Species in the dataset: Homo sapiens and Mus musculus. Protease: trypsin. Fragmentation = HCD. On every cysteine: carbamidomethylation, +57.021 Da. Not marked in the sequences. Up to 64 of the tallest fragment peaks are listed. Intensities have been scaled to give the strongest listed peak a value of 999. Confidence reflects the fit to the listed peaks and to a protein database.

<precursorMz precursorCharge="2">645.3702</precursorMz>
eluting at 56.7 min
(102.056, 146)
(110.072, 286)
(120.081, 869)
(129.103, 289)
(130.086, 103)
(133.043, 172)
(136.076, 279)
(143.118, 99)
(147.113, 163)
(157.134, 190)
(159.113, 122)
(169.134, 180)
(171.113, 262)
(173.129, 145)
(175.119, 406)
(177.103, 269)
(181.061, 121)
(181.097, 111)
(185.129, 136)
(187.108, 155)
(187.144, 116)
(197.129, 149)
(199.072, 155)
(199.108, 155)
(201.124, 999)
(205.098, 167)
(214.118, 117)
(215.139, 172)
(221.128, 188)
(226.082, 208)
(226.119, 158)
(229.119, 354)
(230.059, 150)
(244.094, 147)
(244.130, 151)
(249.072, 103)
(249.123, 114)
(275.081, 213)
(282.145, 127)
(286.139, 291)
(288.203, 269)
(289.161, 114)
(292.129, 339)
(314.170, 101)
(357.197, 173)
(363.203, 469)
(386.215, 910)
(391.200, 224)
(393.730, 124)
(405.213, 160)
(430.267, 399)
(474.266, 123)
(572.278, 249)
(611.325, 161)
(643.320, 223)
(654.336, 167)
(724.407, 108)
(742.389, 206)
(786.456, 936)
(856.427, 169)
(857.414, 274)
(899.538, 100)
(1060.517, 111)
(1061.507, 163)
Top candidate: VSGFIPMKPSVK
Assignment confidence: 99%
Modified residues: none; Theoretical neutral mass: 1288.7213 Da; Matched intensity: 33%; Bonds covered: 6 of 11; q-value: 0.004; Species: Mus musculus; Stretches of unproven order: V1-S2, P6-K8, P9-V11
Peak identities: 147.113 [y1] | 430.267 [y4] | 786.456 [y7] | 393.730 [y7^2+] | 899.538 [y8] | 187.108 [b2] | 244.130 [b3] | 391.200 [b4] | 129.103 [y1-H2O] | 130.086 [y1-NH3] | 226.119 [b3-H2O] | 159.113 [a2] | 363.203 [a4] | 292.129 [int. SGF] | 357.197 [int. PMK] | 405.213 [int. SGFI] | 120.081 [F immonium]